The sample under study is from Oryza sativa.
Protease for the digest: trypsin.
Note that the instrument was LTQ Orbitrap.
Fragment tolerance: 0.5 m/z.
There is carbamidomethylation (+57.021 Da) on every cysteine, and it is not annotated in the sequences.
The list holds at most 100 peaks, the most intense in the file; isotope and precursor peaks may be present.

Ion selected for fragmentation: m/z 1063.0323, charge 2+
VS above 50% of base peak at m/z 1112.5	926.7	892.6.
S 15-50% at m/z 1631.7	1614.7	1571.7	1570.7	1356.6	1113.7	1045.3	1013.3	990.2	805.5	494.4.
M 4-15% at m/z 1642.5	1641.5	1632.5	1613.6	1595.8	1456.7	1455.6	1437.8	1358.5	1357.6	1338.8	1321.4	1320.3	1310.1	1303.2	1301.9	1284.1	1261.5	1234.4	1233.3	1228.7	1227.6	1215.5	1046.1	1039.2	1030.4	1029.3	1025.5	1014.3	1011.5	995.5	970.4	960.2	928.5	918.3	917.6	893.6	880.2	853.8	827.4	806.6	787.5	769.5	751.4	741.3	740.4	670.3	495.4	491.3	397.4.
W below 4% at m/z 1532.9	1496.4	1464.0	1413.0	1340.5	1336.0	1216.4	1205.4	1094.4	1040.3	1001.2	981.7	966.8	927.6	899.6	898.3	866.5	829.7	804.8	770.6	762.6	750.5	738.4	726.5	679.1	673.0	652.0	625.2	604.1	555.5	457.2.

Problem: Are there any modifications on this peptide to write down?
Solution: No reportable modification.

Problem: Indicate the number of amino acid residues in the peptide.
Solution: Length: 19 residues.

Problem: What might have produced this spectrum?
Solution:
1) WSPLADVEDGYSPTLPHLK, 0.99

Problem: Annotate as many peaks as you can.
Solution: 926.7 (y17²⁺), 892.6 (y8), 1112.5 (y10), 494.4 (y4), 805.5 (y7), 1631.7 (b15), 1356.6 (y12), 1013.3 (b9), 990.2 (b18²⁺), 1571.7 (y14+i), 1570.7 (y14), 1357.6 (y12+i), 1227.6 (y11), 1455.6 (y13), 1632.5 (b15+i), 806.6 (y7+i), 1613.6 (b15-H2O), 1233.3 (b11), 1228.7 (y11+i), 1320.3 (b12), 917.6 (y17-H2O²⁺), 1014.3 (b9+i), 1321.4 (b12+i), 787.5 (y7-H2O), 397.4 (y3), 1456.7 (y13+i), 495.4 (y4+i), 670.3 (b6), 751.4 (b7-H2O), 1234.4 (b11+i), 893.6 (y8+i), 995.5 (b9-H2O), 1215.5 (b11-H2O), 880.2 (b8-H2O), 898.3 (b8), 1216.4 (b11-H2O+i)

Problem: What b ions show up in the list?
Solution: b6, b8, b9, b11, b12, b15 and b18.

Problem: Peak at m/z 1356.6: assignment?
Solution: The peak at m/z 1356.6 is y12: the last 12 residues (EDGYSPTLPHLK), charge 1+.

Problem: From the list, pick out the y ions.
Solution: y3, y4, y7, y8, y10, y11, y12, y13, y14 and y17.

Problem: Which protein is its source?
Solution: Ferredoxin-dependent glutamate synthase, chloroplastic (GLU, Q69RJ0), residues 1003 to 1021 (shared; other genes: 2).